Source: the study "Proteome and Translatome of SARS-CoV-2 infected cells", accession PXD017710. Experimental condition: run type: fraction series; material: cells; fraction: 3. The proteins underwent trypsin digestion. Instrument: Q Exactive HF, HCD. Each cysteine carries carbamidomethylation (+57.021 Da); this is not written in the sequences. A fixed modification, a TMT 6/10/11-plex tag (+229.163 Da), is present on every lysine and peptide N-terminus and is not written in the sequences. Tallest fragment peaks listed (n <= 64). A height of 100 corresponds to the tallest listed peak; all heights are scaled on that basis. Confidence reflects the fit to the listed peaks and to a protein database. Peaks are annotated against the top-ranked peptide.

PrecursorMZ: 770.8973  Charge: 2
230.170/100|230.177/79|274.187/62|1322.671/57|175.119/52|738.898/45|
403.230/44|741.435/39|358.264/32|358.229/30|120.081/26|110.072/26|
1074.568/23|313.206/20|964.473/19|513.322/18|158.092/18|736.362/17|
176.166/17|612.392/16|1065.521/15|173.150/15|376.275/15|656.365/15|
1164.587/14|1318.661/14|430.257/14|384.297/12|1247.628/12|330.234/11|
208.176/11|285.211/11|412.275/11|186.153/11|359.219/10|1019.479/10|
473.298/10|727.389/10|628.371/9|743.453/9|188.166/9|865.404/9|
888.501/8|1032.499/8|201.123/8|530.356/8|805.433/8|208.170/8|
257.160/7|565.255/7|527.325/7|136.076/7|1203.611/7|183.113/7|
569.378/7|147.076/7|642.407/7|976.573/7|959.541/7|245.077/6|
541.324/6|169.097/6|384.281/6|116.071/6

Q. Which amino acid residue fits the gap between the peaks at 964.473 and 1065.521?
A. Gap: 101.048 | Match: threonine (T) | Residue mass: 101.048

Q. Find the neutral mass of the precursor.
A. Taking the proton mass 1.00728 off the m/z and then multiplying by 2 gives 1539.780 Da.

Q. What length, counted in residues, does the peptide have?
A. It has 11 residues.

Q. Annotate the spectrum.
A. 175.119: y(1) +R, 274.187: y(2) +V, 403.230: y(3) +E, 736.362: y(6) +FAD, 865.404: y(7) +E, 964.473: y(8) +V, 1065.521: y(9) +T, 1164.587: y(10) +V, 805.433: b(5), 158.092: y(1)-NH3, 257.160: y(2)-NH3, 412.275: b(2)-CH4SO, 513.322: b(3)-CH4SO, 612.392: b(4)-CH4SO, 741.435: b(5)-CH4SO, 888.501: b(6)-CH4SO, 959.541: b(7)-CH4SO, 1074.568: b(8)-CH4SO, 1203.611: b(9)-CH4SO, 738.898: p-CH4SO²⁺, 120.081: imm. F, 230.170: whole tag

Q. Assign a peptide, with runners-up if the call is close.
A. {"M(+15.99)VTVEFADEVR": "secure, 99%"}

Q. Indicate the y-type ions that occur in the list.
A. y1, y2, y3, y6, y7, y8, y9 and y10.

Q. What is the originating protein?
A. Fermitin family homolog 2 (FERMT2, Q96AC1), residues 623 to 633.

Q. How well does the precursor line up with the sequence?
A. Error in ppm: -0.3 (calculated m/z 770.8976).